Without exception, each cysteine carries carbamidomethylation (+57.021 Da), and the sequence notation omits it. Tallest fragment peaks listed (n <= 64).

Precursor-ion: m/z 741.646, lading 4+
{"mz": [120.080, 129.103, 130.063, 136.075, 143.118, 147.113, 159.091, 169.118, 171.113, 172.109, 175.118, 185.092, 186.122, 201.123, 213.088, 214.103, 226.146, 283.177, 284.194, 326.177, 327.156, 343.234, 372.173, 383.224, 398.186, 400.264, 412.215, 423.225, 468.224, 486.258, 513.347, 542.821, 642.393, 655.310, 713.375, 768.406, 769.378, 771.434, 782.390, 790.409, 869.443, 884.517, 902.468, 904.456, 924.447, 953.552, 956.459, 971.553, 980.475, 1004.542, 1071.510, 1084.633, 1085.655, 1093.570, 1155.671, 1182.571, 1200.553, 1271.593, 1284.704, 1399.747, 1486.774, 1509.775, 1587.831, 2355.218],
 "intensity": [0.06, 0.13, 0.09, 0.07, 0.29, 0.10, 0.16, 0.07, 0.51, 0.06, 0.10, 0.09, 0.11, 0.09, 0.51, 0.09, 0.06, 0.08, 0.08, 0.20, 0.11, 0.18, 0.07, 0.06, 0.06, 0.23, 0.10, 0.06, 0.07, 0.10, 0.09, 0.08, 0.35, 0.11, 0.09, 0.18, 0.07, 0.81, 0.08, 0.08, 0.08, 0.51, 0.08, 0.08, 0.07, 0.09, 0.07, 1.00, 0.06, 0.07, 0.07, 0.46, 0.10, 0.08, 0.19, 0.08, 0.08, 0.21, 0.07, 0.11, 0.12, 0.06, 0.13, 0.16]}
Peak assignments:
a2	143.118
imm W	159.091
b2	171.113
y1	175.118
internal PD-CO	185.092
internal GK	186.122
internal LS	201.123
internal PD	213.088
internal PGK	283.177
b3	284.194
internal LEE	372.173
y3	400.264
internal PGKE	412.215
internal PDIP	423.225
y4	513.347
y9(2+)	542.821
y5	642.393
y6	771.434
y7	884.517
y8-H2O	953.552
y8	971.553
y9	1084.633
y10	1155.671
y11	1284.704
y12	1399.747
y13	1486.774
y14	1587.831
y21	2355.218
Best match: AVIPDIPGKEWGITSDEALSLEELPKR
Posterior probability: 99%
Modified residues: none
Chemical formula: C133H215N33O43
Calculated monoisotopic mass: 2962.5652 Da
Backbone bonds with an ion: 16 of 26
Protein: Glutathione reductase (E5676_scaffold434G002600, A0A5A7U178)
Residues: 176-202
Species: Cucumis melo
Measured neutral mass: 2962.555 Da
Order taken from the database: A1-V2, P4-I6, P7-I13, P25-K26

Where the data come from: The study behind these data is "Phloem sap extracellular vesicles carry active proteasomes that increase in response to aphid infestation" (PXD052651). Biological source: Cucumis melo var. momordica. Sample conditions: material: phloem sap extracellular vesicles. The enzyme used for digestion was trypsin. MS instrument: TripleTOF 5600.